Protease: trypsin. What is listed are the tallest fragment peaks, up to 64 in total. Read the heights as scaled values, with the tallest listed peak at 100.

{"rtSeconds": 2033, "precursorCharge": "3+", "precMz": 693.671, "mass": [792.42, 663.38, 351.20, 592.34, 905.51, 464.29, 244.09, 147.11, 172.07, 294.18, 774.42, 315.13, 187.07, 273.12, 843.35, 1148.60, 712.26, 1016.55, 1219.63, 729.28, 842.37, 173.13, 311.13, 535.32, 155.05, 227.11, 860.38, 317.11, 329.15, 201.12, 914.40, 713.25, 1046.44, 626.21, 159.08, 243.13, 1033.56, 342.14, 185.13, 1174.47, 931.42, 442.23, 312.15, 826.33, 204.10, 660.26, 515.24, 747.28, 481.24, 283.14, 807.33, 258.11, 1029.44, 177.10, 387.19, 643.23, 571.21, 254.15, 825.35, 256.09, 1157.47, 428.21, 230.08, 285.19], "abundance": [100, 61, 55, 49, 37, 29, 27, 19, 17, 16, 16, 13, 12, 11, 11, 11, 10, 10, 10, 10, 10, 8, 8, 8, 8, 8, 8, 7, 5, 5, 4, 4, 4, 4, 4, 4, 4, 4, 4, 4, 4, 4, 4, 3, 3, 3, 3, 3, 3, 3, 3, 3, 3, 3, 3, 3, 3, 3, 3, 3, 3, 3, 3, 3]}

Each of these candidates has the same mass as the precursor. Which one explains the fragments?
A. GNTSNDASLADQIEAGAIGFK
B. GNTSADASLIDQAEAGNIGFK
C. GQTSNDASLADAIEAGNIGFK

The answer is A. Matched b and y ions: 17 for A, 6 for B and 4 for C.

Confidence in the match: very high, 99%
Labelled peaks:
* 147.11 = y1
* 155.05 = b2-NH3
* 159.08 = internal-AS
* 172.07 = b2
* 173.13 = internal-SL-CO
* 185.13 = internal-LA
* 187.07 = internal-DA
* 201.12 = internal-SL
* 230.08 = internal-ND
* 243.13 = internal-IE
* 244.09 = internal-DQ
* 256.09 = b3-NH3
* 258.11 = internal-EAG
* 273.12 = b3
* 294.18 = y2
* 315.13 = internal-ADQ
* 317.11 = internal-SND
* 329.15 = internal-EAGA
* 342.14 = b4-H2O
* 351.20 = y3
* 387.19 = internal-DASL
* 428.21 = internal-LADQ
* 442.23 = internal-QIEA
* 464.29 = y4
* 535.32 = y5
* 571.21 = b6-H2O
* 592.34 = y6
* 643.23 = b7-NH3
* 660.26 = b7
* 663.38 = y7
* 729.28 = b8-H2O
* 774.42 = y8-H2O
* 792.42 = y8
* 842.37 = b9-H2O
* 843.35 = b9-NH3
* 860.38 = b9
* 905.51 = y9
* 1033.56 = y10
* 1046.44 = b11
* 1148.60 = y11
* 1157.47 = b12-NH3
* 1219.63 = y12